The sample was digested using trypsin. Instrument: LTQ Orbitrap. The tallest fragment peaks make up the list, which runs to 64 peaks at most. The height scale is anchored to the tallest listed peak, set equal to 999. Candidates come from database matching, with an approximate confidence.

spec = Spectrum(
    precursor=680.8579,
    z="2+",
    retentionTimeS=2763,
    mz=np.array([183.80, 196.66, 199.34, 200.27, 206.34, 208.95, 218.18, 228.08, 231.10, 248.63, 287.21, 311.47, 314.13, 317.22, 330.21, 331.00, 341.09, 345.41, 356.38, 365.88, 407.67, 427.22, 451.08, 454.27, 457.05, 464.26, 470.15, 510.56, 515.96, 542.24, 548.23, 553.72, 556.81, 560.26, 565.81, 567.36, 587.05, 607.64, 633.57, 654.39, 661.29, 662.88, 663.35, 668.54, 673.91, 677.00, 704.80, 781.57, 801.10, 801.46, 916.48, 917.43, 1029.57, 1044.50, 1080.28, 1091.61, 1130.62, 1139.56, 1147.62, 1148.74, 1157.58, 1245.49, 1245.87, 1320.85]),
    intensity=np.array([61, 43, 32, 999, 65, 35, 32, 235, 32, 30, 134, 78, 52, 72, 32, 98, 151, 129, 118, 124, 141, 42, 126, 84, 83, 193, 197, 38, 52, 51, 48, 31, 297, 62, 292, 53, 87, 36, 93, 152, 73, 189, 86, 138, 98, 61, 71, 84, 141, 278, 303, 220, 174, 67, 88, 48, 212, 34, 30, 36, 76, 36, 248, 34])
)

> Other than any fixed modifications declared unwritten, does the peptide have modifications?
Yes, namely deamidation on Q2.

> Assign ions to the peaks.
{"317.22": "y3 +IGK", "454.27": "y4 +H", "567.36": "y5 +L", "654.39": "y6 +S", "801.46": "y7 +F", "916.48": "y8 +D", "1029.57": "y9 +L", "1130.62": "y10 +T", "565.81": "y10^2", "231.10": "b2 +TQ(+0.98)", "560.26": "b5 +TLD", "1044.50": "b9", "1157.58": "b10 +I", "556.81": "y10-H2O^2", "314.13": "b3-H2O", "427.22": "b4-H2O", "542.24": "b5-H2O", "1139.56": "b10-H2O"}

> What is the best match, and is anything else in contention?
TQ(+0.98)TLDFSLHIGK - 0.98

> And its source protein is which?
Niemann-Pick disease type-C2 like protein (NPC2a, Q69FX2), residues 111 to 122; the same sequence is also encoded elsewhere (other genes: 1).